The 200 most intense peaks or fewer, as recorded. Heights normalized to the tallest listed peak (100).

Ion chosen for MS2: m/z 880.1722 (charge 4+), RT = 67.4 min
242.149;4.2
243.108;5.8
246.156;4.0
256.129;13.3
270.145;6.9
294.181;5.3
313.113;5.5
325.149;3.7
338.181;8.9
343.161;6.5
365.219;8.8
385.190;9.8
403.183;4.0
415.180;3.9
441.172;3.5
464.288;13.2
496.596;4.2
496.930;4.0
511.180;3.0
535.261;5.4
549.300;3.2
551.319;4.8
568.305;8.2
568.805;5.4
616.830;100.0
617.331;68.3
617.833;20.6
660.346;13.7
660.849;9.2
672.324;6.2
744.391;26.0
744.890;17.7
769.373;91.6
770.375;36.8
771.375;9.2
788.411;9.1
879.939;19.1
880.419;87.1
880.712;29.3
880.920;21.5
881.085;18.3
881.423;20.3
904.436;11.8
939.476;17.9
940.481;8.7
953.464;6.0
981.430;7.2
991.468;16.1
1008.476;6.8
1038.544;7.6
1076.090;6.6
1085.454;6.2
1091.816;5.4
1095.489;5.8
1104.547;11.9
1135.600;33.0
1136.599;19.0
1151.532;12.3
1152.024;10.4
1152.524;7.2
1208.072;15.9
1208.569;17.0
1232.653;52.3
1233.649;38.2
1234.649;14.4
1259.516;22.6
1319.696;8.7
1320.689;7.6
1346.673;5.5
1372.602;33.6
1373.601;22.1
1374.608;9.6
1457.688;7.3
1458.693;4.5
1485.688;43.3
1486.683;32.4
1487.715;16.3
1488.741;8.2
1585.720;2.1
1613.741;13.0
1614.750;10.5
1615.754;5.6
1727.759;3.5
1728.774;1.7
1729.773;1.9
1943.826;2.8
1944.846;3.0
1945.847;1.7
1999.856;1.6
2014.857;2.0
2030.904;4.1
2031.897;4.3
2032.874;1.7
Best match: SSIDDSYGRYDLIQNSESPASPPVAVPHSWSR 0.99
PTMs: none | Molecular formula: C153H229N43O53 | Bonds covered: 15 of 31 | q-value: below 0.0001 | Source protein: Trinucleotide repeat-containing gene 6C protein (Tnrc6c, Q3UHC0) | Position in protein: 1338-1369 | Neutral mass: 3516.660 Da
Interpreted peaks: 242.149: internal IQ, 243.108: internal QN, 256.129: internal SPA, 270.145: b3-H2O, 294.181: internal PPV, 343.161: internal SPAS, 365.219: internal PPVA, 385.190: y6++, 403.183: b4, 464.288: internal PPVAV, 496.596: y14+++, 496.930: y14+++ iso1, 535.261: y4, 549.300: internal PASPPV, 568.305: y10++, 568.805: y10++ iso1, 616.830: y11++, 617.331: y11++ iso1, 617.833: y11++ iso2, 660.346: y12++, 660.849: y12++ iso1, 672.324: y5, 744.391: y14++, 744.890: y14++ iso1, 769.373: y6, 770.375: y6 iso1, 771.375: y6 iso2, 939.476: y8, 940.481: y8 iso1, 981.430: b9, 1008.476: y19-NH3++, 1038.544: y9, 1135.600: y10, 1136.599: y10 iso1, 1232.653: y11, 1233.649: y11 iso1, 1234.649: y11 iso2, 1259.516: b11, 1319.696: y12, 1320.689: y12 iso1, 1372.602: b12, 1373.601: b12 iso1, 1374.608: b12 iso2, 1457.688: a13, 1458.693: a13 iso1, 1485.688: b13, 1486.683: b13 iso1, 1613.741: b14, 1614.750: b14 iso1, 1615.754: b14 iso2, 2030.904: b18, 2031.897: b18 iso1

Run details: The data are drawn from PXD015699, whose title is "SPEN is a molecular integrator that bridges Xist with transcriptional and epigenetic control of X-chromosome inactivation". The biological source of the sample is Mus musculus. Recorded for this sample: material: nuclear extract; extract: GFP-trap immunoprecipitate. For digestion, trypsin was used. Spectra were acquired by HCD fragmentation; the instrument was Q Exactive HF-X.